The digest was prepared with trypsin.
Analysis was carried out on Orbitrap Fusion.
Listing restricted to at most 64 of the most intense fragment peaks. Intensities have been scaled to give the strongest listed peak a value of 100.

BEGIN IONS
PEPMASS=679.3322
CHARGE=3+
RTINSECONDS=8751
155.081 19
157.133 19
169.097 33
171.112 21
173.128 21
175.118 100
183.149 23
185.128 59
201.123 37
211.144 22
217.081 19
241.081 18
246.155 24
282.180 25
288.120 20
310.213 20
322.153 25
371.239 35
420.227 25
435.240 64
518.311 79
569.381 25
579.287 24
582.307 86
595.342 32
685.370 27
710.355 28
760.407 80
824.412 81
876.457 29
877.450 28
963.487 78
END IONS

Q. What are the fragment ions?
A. 175.12 [y1], 322.15 [y2], 435.24 [y3], 582.31 [y4], 710.36 [y5], 824.41 [y6], 169.10 [b2], 282.18 [b3], 595.34 [b6], 371.24 [y3-CH4SO], 518.31 [y4-CH4SO], 760.41 [y6-CH4SO], 310.21 [PLV internal]

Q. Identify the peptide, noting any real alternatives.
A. APLVDVMEEDLNQFLM[+15.9949]R [high]